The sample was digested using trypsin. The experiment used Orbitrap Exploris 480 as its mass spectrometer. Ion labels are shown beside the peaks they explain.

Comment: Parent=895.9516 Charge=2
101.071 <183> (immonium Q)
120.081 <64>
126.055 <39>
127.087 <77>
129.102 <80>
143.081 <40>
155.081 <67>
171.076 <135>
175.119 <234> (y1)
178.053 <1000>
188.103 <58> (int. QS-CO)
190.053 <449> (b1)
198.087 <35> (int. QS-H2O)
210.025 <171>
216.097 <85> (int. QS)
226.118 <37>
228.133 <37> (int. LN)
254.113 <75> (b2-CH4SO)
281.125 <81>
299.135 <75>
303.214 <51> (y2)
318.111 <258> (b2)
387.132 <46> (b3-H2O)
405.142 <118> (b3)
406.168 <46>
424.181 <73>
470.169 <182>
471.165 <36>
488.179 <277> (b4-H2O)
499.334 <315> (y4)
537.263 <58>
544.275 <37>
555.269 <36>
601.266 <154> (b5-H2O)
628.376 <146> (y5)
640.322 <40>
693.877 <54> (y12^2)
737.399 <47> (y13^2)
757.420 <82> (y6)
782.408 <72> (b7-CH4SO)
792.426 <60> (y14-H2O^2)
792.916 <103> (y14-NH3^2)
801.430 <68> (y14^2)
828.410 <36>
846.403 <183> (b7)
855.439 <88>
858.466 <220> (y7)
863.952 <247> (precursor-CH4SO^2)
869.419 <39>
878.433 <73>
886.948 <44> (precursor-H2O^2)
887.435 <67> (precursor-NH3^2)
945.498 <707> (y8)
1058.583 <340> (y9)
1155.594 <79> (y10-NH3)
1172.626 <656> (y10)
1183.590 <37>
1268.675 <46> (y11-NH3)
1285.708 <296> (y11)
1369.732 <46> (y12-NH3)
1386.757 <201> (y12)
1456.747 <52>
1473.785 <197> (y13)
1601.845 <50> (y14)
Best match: (+42.01)-M(+15.99)QSTLNLSTEEPVKR
P(correct): 99%
PTMs: acetylation on the N-terminus and oxidation on M1; Formula: C74H127N21O28S; Calculated monoisotopic mass: 1789.8880 Da; Precursor mass error: +0.4 ppm; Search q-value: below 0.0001; Neutral mass: 1789.889 Da; Residues the ladder does not order: P12-V13